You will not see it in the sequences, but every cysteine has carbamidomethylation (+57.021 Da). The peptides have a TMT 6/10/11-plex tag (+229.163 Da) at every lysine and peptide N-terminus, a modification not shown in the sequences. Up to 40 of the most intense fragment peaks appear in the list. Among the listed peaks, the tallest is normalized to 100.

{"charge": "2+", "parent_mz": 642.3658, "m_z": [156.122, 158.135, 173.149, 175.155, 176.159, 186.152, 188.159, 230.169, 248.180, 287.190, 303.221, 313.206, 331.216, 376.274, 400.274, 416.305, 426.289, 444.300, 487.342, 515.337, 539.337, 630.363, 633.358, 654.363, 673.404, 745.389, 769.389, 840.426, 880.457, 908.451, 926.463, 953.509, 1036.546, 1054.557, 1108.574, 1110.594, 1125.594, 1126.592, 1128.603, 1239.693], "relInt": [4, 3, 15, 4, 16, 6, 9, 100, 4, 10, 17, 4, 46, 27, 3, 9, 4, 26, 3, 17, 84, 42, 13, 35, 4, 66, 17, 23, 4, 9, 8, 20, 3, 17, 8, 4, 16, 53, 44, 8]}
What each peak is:
y1 376.27
y2 539.34
y3 654.36
y4 769.39
y5 840.43
y6 953.51
b1 331.22
b2 444.30
b3 515.34
b4 630.36
b5 745.39
b6 908.45
b2-H2O 426.29
a1 303.22
a2 416.31
a3 487.34
a6 880.46
p-H2O 2+ 633.36
whole tag 230.17
Call: TLADDYK
Confidence in the match: very high, 99%
Calculated mass: 1282.7175 Da | Precursor mass error: -0.3 ppm | Explained intensity: 70% | From protein: Nematocyst expressed protein 3-like (v1g238655, A7RJ13) | Taxon: Nematostella vectensis | Residues the ladder does not order: none

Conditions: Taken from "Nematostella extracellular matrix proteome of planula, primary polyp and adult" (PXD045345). Species: Nematostella vectensis. Recorded for this sample: material: decellularized mesoglea (extracellular matrix). The digestion used trypsin. The instrument used was Q Exactive.